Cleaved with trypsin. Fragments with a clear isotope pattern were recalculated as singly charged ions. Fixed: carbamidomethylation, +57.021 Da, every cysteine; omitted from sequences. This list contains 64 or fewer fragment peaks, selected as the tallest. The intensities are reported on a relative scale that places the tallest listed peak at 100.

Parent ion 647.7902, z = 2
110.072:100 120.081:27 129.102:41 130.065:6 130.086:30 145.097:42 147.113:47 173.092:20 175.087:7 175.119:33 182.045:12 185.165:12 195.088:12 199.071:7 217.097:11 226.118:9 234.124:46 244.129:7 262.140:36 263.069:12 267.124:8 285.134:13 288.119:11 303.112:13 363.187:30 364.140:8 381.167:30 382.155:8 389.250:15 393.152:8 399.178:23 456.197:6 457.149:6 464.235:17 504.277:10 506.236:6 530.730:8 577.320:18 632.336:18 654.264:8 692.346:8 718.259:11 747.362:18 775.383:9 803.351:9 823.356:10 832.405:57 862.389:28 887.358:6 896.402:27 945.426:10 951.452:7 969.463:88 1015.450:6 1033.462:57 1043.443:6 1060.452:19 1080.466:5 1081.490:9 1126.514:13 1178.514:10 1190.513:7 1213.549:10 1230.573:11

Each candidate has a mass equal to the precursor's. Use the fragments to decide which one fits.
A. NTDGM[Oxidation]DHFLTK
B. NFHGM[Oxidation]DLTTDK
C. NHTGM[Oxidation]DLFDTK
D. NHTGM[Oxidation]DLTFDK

Candidate B, NFHGM[Oxidation]DLTTDK.

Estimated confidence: 0.99
Peak labels: imm. H (110.072); y9-CH4SO (969.463); y9 (1033.462); y8-CH4SO (832.405); y1 (147.113); a2 (234.124); y1-H2O (129.102); y2 (262.140); y3 (363.187); y1-NH3 (130.086); b3-H2O (381.167); imm. F (120.081); y8 (896.402); b3 (399.178); y5 (577.320); y4 (464.235); internal FH (285.134); internal HG (195.088); internal M[Oxidation]D (263.069); b6 (718.259); y7-CH4SO (775.383); y6 (692.346); b3-NH3 (382.155); b6-CH4SO (654.264); y2-H2O (244.129); b4 (456.197); internal HGM[Oxidation]D (457.149)